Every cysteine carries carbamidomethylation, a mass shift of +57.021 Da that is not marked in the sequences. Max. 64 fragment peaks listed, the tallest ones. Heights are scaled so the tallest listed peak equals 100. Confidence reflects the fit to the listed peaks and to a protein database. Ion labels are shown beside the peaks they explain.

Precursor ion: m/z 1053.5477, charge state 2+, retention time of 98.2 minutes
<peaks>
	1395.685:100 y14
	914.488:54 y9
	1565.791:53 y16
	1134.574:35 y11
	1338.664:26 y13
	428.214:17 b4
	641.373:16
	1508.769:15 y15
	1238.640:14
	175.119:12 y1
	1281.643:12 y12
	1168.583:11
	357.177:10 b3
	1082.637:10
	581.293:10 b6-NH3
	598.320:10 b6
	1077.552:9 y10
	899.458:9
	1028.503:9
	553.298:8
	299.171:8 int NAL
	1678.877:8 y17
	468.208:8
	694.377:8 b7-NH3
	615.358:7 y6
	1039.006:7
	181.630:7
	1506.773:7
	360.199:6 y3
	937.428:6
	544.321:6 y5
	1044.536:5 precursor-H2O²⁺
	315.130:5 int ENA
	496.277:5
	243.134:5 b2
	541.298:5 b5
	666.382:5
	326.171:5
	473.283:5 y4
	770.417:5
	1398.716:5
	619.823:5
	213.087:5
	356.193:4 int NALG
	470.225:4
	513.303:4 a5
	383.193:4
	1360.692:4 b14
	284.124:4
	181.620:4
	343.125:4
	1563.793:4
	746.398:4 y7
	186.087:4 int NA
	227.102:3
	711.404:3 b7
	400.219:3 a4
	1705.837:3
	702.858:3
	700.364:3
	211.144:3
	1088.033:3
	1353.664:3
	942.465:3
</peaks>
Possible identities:
- LENALGIGGFGYPAMAAINAR, 99%
PTMs: none
Precursor error: +3.8 ppm
Cleavages seen: 17 of 20
Protein match: Protein disulfide-isomerase A6 (Pdia6, A0A8C2MCQ6)
Measured neutral mass: 2105.081 Da
Order not fixed by the main ion series: L1-E2, P13-A14, N19-A20

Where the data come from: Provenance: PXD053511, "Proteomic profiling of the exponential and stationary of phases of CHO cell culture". The specimen is from Cricetulus griseus. Recorded for this sample: strain: CHO-K1GS (non-antibody producing); material: cell pellet; medium: CD FortiCHO with 4 mM L-glutamine; treatment: cycloheximide before harvest; dose: 100 µg/ml for 5 min; time: 96 h (exponential phase). Digestion was done with trypsin. Fragmentation: HCD; instrument: Orbitrap Eclipse.